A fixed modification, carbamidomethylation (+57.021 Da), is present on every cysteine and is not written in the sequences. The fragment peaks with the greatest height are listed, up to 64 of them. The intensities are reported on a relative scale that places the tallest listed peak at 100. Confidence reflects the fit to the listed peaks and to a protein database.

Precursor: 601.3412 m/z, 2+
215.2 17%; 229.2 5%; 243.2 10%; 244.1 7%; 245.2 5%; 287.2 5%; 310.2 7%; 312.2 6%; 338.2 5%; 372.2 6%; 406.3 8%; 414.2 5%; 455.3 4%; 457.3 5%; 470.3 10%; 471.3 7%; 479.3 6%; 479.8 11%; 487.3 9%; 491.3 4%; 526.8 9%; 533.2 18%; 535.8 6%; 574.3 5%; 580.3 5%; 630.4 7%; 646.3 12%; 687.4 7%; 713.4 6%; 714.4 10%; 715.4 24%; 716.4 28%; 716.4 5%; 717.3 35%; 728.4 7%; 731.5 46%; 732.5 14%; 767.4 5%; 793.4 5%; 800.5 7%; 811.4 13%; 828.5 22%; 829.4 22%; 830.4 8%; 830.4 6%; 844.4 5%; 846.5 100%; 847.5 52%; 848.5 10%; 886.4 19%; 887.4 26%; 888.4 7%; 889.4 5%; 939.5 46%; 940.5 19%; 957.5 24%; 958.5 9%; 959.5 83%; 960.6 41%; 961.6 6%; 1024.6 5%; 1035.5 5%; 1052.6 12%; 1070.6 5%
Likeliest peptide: ELIDTRTQIL
Confidence in the match: 99%
Modified residues: none
Molecular formula: C52H92N14O18
Calculated monoisotopic mass: 1200.6714 Da
Precursor error: -3.0 ppm
Matched intensity: 56%
Bonds covered: 7 of 9
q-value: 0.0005
Protein match: Spectrin beta chain, non-erythrocytic 1 (SPTBN1, Q01082)
Residues whose order the peaks leave open: E1-L2, T7-Q8
Fragment ions:
ion	m/z
y7	846.5
y8	959.5
y7 isotope	847.5
y6	731.5
b8-18	939.5
y8 isotope	960.6
b8	957.5
y7-18	828.5
a2	215.2
y6 isotope	732.5
b7-18	811.4
b9-18	1052.6
b2	243.2
y6-17	714.4
b8 isotope	958.5
y5	630.4
b6	728.4
y6-18	713.4
b3-18	338.2
b9	1070.6
y2	245.2
y4-17	457.3

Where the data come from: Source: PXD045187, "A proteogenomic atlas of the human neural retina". The biological source of the sample is Homo sapiens. Conditions of this sample: material: neural retina; clinical group: healthy (no visual impairment). Protein cleavage by chymotrypsin. Instrument used: timsTOF Pro 2. The fragment scans are low resolution (about ±0.5 m/z).